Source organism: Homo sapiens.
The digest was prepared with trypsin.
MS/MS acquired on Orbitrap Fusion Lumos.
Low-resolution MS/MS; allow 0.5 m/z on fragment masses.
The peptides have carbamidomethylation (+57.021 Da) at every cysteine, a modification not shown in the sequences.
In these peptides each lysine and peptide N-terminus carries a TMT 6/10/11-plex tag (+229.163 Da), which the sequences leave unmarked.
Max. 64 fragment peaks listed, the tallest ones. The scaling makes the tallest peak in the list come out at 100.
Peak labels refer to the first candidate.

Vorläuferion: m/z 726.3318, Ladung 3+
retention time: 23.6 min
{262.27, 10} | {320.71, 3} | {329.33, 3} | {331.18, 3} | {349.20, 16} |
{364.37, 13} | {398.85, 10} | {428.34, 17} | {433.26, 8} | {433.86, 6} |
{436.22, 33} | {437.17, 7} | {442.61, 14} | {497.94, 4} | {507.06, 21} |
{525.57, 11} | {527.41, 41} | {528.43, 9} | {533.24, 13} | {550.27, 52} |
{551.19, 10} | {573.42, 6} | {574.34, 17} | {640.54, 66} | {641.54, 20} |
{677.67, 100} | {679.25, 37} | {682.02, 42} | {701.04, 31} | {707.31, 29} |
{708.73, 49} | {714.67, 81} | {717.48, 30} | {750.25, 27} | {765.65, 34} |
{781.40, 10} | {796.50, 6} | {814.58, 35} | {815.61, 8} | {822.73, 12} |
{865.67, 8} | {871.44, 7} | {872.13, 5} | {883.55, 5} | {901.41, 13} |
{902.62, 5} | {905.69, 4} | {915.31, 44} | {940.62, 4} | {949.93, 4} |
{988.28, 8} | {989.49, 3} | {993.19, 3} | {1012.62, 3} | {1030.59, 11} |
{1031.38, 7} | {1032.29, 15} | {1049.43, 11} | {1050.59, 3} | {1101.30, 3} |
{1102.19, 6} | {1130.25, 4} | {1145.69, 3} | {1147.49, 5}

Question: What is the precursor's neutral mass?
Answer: Subtract 1.00728 from the m/z and multiply the result by 3: 2175.974 Da.

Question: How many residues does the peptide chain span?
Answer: Number of residues: 18.

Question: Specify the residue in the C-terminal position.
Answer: R, that is, arginine.

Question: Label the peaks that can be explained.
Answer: 262.27 (y2) | 329.33 (b1) | 331.18 (y3-H2O) | 349.20 (y3) | 364.37 (b5++) | 428.34 (b2) | 433.26 (y8++) | 436.22 (y4) | 437.17 (y4 M+1) | 527.41 (b3) | 528.43 (b3 M+1) | 533.24 (y5-NH3) | 550.27 (y5) | 551.19 (y5 M+1) | 573.42 (b9++) | 574.34 (y10++) | 640.54 (b4) | 641.54 (b4 M+1) | 679.25 (y6) | 682.02 (y12++) | 701.04 (b12-H3PO4++) | 714.67 (b11++) | 750.25 (y7) | 765.65 (b13-H3PO4++) | 796.50 (b6-H2O) | 814.58 (b6 or b13++) | 822.73 (b14-H3PO4++) | 871.44 (b14++) | 883.55 (b7-H2O) | 915.31 (b15++) | 1012.62 (b8-H2O) | 1030.59 (b8) | 1032.29 (y9) | 1049.43 (y10-H3PO4) | 1050.59 (y10-H3PO4 M+1) | 1145.69 (b9) | 1147.49 (y10)

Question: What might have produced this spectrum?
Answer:
1. VVVISSSEDS(+79.97)DAENSSSR - almost certain